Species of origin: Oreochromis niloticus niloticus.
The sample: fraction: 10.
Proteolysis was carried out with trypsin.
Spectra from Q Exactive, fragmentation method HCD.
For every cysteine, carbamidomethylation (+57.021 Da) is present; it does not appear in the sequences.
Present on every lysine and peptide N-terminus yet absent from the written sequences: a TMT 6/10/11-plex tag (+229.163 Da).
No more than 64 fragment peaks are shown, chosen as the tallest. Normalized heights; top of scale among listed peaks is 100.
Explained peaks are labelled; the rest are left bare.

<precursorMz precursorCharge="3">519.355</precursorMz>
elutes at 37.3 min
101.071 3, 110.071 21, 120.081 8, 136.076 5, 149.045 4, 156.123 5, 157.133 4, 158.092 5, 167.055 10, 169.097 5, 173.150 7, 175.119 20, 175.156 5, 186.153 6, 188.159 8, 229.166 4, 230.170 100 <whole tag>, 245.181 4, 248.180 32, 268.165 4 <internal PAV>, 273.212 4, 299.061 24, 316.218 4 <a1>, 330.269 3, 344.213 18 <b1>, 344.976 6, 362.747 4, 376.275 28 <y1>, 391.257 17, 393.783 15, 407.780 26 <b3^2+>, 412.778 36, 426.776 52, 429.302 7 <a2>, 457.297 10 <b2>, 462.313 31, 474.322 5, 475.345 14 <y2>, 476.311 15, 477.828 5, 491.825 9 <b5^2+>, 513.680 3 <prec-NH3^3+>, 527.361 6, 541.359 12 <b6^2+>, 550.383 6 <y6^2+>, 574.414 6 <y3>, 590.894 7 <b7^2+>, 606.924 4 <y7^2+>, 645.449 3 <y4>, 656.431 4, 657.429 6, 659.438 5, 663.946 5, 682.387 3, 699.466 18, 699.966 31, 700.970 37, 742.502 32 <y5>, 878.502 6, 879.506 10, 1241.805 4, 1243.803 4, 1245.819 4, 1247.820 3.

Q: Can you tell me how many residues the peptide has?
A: 8 residues long.

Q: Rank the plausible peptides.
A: NLKPAVVK - 99%

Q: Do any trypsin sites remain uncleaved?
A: No site was missed.

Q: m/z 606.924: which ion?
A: The peak at m/z 606.924 is the ion y7^2+, which here means the last 7 residues (LKPAVVK), charge 2+.